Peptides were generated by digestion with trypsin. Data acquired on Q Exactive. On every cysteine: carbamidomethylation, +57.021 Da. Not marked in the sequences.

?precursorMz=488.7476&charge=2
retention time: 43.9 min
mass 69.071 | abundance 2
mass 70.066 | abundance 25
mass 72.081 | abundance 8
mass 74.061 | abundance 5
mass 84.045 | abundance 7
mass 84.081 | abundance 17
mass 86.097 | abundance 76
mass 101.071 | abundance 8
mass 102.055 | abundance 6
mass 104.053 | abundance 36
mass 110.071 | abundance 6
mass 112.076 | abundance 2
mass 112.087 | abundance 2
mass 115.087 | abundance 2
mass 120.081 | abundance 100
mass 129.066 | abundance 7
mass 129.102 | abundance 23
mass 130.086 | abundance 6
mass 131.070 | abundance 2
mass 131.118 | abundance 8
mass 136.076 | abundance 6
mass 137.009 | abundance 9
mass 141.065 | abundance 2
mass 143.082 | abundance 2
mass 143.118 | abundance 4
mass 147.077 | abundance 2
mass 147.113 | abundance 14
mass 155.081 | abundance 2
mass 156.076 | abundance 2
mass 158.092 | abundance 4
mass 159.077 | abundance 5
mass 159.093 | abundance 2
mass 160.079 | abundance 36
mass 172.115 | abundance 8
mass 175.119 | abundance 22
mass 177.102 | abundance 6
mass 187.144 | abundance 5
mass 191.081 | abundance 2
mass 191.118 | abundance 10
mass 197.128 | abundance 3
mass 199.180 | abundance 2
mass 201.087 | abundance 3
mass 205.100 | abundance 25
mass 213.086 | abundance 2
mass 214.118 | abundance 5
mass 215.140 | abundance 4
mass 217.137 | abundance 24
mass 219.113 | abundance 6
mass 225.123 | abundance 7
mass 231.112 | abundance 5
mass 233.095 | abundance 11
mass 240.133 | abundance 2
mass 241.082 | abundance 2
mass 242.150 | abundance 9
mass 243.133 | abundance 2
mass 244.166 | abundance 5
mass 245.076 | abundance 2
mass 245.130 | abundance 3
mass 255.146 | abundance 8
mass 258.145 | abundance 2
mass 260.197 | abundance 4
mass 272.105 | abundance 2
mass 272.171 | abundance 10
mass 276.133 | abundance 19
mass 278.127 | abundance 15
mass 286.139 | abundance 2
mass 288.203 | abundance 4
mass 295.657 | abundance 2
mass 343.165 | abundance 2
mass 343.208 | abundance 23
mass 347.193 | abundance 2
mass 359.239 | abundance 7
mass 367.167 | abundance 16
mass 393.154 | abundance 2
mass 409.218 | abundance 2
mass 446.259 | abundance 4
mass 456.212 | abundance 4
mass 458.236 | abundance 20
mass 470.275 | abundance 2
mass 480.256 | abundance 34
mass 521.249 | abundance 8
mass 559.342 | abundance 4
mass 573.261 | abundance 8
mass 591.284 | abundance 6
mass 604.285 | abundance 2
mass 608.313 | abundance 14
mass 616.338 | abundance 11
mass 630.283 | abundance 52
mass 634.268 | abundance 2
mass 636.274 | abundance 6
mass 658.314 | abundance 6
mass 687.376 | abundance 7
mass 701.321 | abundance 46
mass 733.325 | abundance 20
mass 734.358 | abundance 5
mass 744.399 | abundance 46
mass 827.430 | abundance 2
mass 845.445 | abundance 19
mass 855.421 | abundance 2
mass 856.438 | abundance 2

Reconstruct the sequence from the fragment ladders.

Converting the precursor at m/z 488.7476 (2+) to neutral mass gives 975.481 Da.

y ions read from the C-terminal end; the starting point is water plus a proton (19.018):
y1 175.119: +156.101 = R
y2 288.203: +113.084 = L/I
y3 359.239: +71.036 = A
y5 616.338: +257.099 = a gap that could be A + W, or C(+57.02) + P, or E + Q
y6 687.376: +71.038 = A
y7 744.399: +57.023 = G
y8 845.445: +101.046 = T
From: last y ion; to: whole peptide (MH+); difference: 131.04 = M

These steps get as far as MTGA(257.099 Da)ALR, leaving the gaps open. Leu and Ile weigh the same, so both are written L.

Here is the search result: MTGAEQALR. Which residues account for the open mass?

257.099: EQ, 257.101 by calculation
Total: 975.481 Da calculated, 975.481 Da from the precursor.

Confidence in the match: 99%
Assigned peaks: imm. T 74.06, imm. E-H2O 84.05, imm. L/I 86.10, imm. Q 101.07, imm. E 102.06, imm. M 104.05, imm. R-NH3 112.09, y1-NH3 158.09, y1 175.12, a2 205.10, b2 233.10, b3-H2O 272.11, y2 288.20, y3 359.24, y4-NH3 470.28, y5 616.34, y6 687.38, y7 744.40, y8-H2O 827.43, y8 845.45